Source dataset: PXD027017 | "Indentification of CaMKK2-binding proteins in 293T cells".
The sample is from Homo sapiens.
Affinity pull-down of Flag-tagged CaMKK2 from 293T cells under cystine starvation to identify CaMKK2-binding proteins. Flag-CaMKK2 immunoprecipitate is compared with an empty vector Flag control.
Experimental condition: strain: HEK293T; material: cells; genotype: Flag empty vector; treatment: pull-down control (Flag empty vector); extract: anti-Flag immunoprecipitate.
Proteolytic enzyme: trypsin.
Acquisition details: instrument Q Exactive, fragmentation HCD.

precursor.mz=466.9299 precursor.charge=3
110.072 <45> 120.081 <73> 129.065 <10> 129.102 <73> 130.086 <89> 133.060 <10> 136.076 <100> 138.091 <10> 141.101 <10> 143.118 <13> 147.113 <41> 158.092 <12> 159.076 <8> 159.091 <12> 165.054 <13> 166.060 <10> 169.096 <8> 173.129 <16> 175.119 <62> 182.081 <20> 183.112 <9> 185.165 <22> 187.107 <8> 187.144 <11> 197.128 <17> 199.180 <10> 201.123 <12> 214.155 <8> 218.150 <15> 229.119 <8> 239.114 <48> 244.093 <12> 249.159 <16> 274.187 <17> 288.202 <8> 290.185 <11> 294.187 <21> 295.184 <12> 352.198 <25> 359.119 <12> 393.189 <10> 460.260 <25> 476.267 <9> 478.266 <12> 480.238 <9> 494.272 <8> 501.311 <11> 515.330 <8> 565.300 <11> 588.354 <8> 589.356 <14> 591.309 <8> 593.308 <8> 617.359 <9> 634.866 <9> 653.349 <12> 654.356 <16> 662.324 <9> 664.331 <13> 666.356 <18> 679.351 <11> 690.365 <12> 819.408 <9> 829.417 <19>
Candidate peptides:
#1 [+57.0215]-VIHSILNSPYAK	50%
#2 VIH[+57.0215]SILNSPYAK	20%
#3 other	30%
Precursor neutral mass: 1397.768 Da
Fragment annotation (best match): imm(H) (110.072); a1 (129.102); y1-NH3 (130.086); imm(Y) (136.076); y1 (147.113); y2-NH3 (201.123); y2 (218.150); b4-H2O (476.267); y4 (478.266); b4 (494.272); y5 (565.300); y6-NH3 (662.324); y6 (679.351)